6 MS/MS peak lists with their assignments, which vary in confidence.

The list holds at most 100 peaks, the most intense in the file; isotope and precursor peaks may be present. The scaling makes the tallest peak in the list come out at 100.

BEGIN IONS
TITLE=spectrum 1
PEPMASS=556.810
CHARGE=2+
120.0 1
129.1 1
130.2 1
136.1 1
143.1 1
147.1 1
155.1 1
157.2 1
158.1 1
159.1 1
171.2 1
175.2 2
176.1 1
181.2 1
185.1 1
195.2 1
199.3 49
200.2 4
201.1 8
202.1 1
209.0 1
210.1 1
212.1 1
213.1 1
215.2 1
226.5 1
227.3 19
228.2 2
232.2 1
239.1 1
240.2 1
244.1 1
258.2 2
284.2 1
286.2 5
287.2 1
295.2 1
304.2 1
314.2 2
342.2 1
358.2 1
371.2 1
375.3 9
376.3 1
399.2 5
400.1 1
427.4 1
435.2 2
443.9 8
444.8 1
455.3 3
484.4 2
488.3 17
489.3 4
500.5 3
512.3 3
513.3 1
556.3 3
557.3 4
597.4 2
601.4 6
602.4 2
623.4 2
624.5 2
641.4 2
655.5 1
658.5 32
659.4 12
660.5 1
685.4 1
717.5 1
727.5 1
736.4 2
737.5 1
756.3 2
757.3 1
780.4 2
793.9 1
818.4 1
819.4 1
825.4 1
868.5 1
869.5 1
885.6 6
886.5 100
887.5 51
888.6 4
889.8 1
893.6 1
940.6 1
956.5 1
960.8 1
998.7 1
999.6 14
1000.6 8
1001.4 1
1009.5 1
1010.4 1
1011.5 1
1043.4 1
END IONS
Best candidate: LLC[+125.0477]GLLAER (90%)
Source protein: Macrophage migration inhibitory factor (MIF, P14174)
Location: 79-87
Precursor neutral mass: 1111.605 Da
Fragment annotation: y7 (886.5), y7 isotope (887.5), a2 (199.3), y6 (658.5), b2 (227.3), y4 (488.3), y8 (999.6), y6 isotope (659.4), y3 (375.3), y7(2+) (443.9), y8 isotope (1000.6), y5 (601.4), y2-18 (286.2), y4 isotope (489.3), b4 (512.3), b3 (455.3), y8(2+) (500.5), y1 (175.2), a5 (597.4), y5 isotope (602.4), y3 isotope (376.3), b4 isotope (513.3)

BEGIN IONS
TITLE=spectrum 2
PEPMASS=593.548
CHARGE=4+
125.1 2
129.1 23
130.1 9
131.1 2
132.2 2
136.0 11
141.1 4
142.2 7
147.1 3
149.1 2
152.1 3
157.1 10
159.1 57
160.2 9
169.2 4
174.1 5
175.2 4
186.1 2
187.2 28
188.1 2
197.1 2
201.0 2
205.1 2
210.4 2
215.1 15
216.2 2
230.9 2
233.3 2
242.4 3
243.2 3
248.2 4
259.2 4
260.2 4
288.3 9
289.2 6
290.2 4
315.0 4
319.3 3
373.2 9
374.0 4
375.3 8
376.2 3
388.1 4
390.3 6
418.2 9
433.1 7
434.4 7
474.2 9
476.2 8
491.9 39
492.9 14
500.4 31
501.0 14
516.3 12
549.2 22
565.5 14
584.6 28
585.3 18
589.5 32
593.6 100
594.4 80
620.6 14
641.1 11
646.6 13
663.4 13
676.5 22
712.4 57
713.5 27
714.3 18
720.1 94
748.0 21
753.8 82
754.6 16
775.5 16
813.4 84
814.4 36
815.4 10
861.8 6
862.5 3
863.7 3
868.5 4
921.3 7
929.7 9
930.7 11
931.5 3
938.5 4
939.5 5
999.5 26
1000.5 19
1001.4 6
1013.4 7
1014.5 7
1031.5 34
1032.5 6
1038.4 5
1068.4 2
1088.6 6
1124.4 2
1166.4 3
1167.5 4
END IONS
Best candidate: LTGIKHELQANC[+125.0477]YEEVKDR (90%)
Source protein: Cofilin-1 (CFL1, P23528)
Location: 128-146
Precursor neutral mass: 2370.163 Da
Fragment annotation: y17(3+) (720.1), y18(3+) (753.8), a2 (187.2), y10(2+) (676.5), y6 (775.5), b2 (215.1), y14(3+) (620.6), immonium Y (136.0), y9(2+) (641.1), y1-18 (157.1), y14(2+) (929.7), y3 (418.2), b7(2+) (390.3), y4(2+) (259.2), y7 (938.5), b14(2+) (863.7), y8 (1166.4)

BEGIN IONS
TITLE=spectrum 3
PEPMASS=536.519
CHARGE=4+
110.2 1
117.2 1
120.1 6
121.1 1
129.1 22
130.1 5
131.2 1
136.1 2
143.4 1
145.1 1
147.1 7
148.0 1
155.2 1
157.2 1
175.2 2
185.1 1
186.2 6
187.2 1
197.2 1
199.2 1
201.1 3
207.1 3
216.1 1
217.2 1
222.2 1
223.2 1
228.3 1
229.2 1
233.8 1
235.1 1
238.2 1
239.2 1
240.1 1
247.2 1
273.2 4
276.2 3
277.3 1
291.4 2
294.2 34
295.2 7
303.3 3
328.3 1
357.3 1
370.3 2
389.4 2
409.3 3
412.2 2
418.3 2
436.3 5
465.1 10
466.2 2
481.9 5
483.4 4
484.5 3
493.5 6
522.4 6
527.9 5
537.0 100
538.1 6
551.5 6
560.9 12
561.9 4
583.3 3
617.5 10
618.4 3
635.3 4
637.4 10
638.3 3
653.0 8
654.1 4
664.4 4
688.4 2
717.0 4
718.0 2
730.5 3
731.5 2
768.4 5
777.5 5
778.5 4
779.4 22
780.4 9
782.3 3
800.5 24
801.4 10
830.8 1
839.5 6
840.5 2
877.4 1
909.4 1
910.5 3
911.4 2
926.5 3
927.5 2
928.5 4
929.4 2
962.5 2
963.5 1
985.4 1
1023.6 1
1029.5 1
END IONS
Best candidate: KQLLC[+125.0477]GAAIGTHEDDKYR (90%)
Source protein: Inosine-5'-monophosphate dehydrogenase 2 (IMPDH2, P12268)
Location: 242-259
Precursor neutral mass: 2142.047 Da
Fragment annotation: b2(2+) (129.1), y9(2+) (560.9), y10(2+) (617.5), y11(2+) (653.0), b6 (768.4), y7(2+) (481.9), b4 (483.4), y13(2+) (717.0), b8 (910.5), y12(2+) (688.4), y1 (175.2), y7 (962.5), immonium Y (136.1), b8 isotope (911.4), b3 (370.3), y1-18 (157.2), b2-18 (239.2), y7 isotope (963.5), b9 (1023.6)

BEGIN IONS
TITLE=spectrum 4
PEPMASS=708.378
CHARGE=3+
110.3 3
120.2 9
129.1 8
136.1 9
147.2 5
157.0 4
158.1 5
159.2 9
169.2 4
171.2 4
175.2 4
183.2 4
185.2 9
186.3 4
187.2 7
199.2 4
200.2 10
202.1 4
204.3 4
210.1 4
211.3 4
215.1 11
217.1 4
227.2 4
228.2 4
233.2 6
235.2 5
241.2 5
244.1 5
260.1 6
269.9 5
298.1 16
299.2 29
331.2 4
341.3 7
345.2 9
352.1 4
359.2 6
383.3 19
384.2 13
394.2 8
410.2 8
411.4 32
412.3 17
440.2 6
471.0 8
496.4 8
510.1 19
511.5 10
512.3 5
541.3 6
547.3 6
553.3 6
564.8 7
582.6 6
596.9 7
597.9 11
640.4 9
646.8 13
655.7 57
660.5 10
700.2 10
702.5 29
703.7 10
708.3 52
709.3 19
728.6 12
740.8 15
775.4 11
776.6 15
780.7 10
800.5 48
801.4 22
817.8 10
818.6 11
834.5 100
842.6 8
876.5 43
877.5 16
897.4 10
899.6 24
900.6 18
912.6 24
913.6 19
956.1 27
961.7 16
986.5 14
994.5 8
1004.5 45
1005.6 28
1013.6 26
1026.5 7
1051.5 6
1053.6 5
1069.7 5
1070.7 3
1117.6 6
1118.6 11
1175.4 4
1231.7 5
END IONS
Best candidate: none found
Precursor neutral mass: 2122.112 Da

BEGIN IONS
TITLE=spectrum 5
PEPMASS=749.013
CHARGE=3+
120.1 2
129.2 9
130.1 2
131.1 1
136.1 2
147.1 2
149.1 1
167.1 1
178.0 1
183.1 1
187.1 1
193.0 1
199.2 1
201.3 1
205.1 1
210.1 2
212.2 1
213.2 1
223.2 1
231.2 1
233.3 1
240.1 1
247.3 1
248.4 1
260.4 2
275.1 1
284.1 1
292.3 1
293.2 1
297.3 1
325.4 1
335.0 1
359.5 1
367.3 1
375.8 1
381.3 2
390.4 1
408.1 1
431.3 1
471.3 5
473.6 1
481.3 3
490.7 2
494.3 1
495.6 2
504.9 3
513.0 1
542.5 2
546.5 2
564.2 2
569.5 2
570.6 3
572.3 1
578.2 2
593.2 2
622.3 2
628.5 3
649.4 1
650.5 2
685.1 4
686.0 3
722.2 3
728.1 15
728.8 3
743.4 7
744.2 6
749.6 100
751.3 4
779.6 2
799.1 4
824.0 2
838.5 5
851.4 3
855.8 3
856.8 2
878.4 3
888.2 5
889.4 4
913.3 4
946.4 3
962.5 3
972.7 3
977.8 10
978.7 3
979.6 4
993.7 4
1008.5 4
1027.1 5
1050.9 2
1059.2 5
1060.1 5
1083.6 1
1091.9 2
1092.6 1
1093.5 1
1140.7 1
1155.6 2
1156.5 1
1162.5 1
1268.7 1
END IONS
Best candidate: KYEDIC[+125.0477]PSTHNM[+15.9949]DVPNIK (90%)
Precursor neutral mass: 2244.017 Da
Fragment annotation: y16(2+) (977.8), y1-18 (129.2), parent-18(3+) (743.4), y17(2+) (1059.2), b14(2+) (888.2), y4 (471.3), b13(2+) (838.5), y12(2+) (685.1), b16(2+) (993.7), y15(2+) (913.3), y13(2+) (799.1), y5 (570.6), y8 (946.4), y14(2+) (855.8), y9(2+) (542.5), y1 (147.1), immonium Y (136.1), y10(2+) (593.2), y2 (260.4), b10(2+) (650.5), b5 (649.4), b5(2+) (325.4), y9 (1083.6), b2 (292.3), b9 (1162.5), b2-17 (275.1)

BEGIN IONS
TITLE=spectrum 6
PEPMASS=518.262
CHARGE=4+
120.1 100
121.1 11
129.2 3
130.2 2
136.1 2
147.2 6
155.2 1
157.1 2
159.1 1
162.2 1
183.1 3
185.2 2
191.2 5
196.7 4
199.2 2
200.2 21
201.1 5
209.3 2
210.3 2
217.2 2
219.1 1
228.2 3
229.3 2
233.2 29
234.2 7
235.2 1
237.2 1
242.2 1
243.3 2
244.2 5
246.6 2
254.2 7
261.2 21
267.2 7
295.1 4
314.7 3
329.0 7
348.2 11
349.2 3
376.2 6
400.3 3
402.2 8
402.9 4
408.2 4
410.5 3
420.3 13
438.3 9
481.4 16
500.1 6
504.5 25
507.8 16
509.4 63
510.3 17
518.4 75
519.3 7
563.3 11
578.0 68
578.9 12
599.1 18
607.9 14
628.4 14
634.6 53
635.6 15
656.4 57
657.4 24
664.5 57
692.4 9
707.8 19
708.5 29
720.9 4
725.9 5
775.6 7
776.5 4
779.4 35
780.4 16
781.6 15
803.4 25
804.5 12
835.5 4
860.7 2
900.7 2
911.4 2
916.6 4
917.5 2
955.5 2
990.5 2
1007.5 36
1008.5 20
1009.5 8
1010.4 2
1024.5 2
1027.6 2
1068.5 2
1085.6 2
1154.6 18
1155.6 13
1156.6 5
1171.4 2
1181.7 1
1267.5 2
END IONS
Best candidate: RPPSAFFLFC[+125.0477]SEYRPK (90%)
Source protein: High mobility group protein B1 (HMGB1, P09429)
Location: 97-112
Precursor neutral mass: 2069.019 Da
Fragment annotation: immonium F (120.1), y8(2+) (578.0), b5 (509.4), b6 (656.4), y9(2+) (634.6), y7 (1007.5), y6 (779.4), y7(2+) (504.5), b7 (803.4), b6 isotope (657.4), y7 isotope (1008.5), y10(2+) (707.8), y8 (1154.6), b5 isotope (510.3), a5 (481.4), y6 isotope (780.4), a6 (628.4), y8 isotope (1155.6), b4-18 (420.3), b7 isotope (804.5), y4 (563.3), y5 (692.4), b4 (438.3), b2 (254.2), y1 (147.2), y2 (244.2), b8 (916.6), y3 (400.3), y7-17 (990.5), b8 isotope (917.5), immonium Y (136.1)

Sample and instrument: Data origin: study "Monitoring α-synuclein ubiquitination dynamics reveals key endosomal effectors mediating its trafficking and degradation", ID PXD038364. The sample was sourced from Homo sapiens. Protein digestion was performed with trypsin. Fragment tolerance: 0.5 m/z.